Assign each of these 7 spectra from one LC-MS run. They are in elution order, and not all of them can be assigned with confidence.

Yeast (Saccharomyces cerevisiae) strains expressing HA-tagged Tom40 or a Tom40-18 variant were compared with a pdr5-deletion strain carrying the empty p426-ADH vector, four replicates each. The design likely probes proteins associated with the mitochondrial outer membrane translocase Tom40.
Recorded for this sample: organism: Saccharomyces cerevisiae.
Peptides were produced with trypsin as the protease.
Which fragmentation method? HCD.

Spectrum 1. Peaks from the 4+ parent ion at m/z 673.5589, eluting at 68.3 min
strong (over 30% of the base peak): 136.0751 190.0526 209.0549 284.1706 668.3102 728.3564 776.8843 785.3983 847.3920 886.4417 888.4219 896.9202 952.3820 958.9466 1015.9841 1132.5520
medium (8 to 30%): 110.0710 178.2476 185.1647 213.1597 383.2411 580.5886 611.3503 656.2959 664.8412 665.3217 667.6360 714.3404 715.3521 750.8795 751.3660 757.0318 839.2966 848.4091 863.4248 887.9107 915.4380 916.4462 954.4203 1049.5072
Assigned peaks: [(110.0710, "H immonium"), (136.0751, "Y immonium"), (190.0526, "b1"), (728.3564, "y14 2+"), (776.8843, "y15 2+"), (915.4380, "y17 2+"), (954.4203, "b17-H2O 2+"), (958.9466, "y18 2+")]
Proposed sequence: [+42.0106]-M[+15.9949]ESQQLSNYPHISHGSAC[+71.0371]ASVTSK (0.60)

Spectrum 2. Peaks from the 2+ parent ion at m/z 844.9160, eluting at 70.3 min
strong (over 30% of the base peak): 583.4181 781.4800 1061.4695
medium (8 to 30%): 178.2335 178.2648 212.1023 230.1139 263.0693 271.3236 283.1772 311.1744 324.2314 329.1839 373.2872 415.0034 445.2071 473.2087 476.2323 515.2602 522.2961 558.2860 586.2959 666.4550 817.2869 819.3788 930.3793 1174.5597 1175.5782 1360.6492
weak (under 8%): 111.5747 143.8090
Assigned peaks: [(212.1023, "b3-H2O"), (230.1139, "b3"), (311.1744, "b4-H2O"), (329.1839, "b4"), (476.2323, "y4"), (515.2602, "b5"), (819.3788, "y7"), (1061.4695, "y9"), (1174.5597, "y10"), (1360.6492, "y11")]
Proposed sequence: AGTVWINQTNQEEAK (0.90)
Theoretical neutral mass: 1687.8166 Da
Backbone bonds with an ion: 6 of 14
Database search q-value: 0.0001

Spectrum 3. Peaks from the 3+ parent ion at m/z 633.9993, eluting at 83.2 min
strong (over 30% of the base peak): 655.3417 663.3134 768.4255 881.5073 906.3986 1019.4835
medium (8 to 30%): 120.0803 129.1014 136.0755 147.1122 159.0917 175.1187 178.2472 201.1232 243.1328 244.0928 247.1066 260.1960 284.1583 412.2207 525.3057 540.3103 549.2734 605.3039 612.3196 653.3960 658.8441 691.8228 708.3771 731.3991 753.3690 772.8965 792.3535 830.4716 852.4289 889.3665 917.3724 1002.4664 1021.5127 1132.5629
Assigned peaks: [(129.1014, "y1-H2O"), (147.1122, "y1"), (201.1232, "a2"), (244.0928, "int. NE"), (260.1960, "y2"), (412.2207, "int. PSNI"), (525.3057, "int. PSNIL"), (549.2734, "y4"), (655.3417, "b6"), (663.3134, "y5"), (768.4255, "b7"), (792.3535, "y6"), (881.5073, "b8"), (889.3665, "y7-NH3"), (906.3986, "y7"), (1002.4664, "y8-NH3"), (1019.4835, "y8"), (1132.5629, "y9")]
Proposed sequence: DLKPSNILINENC[+71.0371]DLK (0.90)

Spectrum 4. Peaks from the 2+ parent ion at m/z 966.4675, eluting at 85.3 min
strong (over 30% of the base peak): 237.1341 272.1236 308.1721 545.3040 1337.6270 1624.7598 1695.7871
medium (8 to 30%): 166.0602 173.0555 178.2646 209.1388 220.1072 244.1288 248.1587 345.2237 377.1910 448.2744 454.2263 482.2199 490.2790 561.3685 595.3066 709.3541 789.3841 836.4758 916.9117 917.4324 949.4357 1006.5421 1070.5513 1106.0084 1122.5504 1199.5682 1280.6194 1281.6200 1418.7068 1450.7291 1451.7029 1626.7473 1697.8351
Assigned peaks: [(209.1388, "a2"), (237.1341, "b2"), (308.1721, "b3"), (345.2237, "y3"), (454.2263, "a4"), (482.2199, "b4"), (545.3040, "y5"), (595.3066, "b5"), (709.3541, "b7"), (789.3841, "y7"), (1122.5504, "y10"), (1280.6194, "y12"), (1281.6200, "y12 13C"), (1337.6270, "y13"), (1450.7291, "y14"), (1624.7598, "y15"), (1626.7473, "b16-H2O"), (1695.7871, "y16")]
Proposed sequence: VHAC[+71.0371]IGGTSFVEDAEGLR (0.90)

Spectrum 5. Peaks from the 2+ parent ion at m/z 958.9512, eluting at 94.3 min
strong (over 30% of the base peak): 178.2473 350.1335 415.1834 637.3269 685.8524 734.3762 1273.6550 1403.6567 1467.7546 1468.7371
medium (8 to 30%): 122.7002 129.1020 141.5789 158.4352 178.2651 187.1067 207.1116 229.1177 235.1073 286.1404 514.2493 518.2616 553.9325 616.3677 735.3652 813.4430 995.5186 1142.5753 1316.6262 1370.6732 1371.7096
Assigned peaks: [(129.1020, "y1-H2O"), (286.1404, "b3"), (350.1335, "int. YEG"), (415.1834, "b4"), (514.2493, "b5"), (616.3677, "y6"), (1142.5753, "y10"), (1316.6262, "y11"), (1403.6567, "y12")]
Proposed sequence: ADVEVSC[+71.0371]FSYEGIDAIK (0.90)

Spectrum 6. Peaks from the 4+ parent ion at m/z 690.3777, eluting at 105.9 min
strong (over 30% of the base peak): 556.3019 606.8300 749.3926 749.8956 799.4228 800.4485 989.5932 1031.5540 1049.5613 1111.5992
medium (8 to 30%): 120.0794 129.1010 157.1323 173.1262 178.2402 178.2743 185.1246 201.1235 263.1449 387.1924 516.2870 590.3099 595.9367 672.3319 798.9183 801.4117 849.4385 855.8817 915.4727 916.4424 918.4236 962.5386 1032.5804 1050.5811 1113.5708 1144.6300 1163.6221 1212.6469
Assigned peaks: [(129.1010, "y1-H2O"), (157.1323, "a2"), (173.1262, "int. SL-CO"), (201.1235, "int. SL"), (387.1924, "y3-H2O"), (516.2870, "b10-H2O 2+"), (556.3019, "y10 2+"), (590.3099, "y5"), (606.8300, "y11 2+"), (749.3926, "y14 2+"), (749.8956, "y14 2+ 13C"), (798.9183, "y15 2+"), (799.4228, "y15 2+ 13C"), (800.4485, "y7"), (915.4727, "y8"), (962.5386, "b9"), (1031.5540, "b10-H2O"), (1049.5613, "b10"), (1111.5992, "y10"), (1144.6300, "b11-H2O"), (1212.6469, "y11")]
Proposed sequence: IALVHDIAESLVGDITPVDPIGKEEK (0.90)
Theoretical neutral mass: 2757.4800 Da
Backbone bonds with an ion: 9 of 25
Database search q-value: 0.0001

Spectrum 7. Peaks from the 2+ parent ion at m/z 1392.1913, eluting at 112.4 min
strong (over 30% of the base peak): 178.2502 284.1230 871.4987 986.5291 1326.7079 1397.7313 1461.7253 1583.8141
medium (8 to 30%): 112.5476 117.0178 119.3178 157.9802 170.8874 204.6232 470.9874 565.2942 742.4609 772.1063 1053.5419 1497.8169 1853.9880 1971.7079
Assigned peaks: [(742.4609, "y6"), (871.4987, "y7"), (986.5291, "y8"), (1326.7079, "y12-CH4SO"), (1397.7313, "y13-CH4SO"), (1461.7253, "y13")]
Proposed sequence: NYPDAPAIFFSVAGM[Oxidation]SIDENLNLLR (0.60)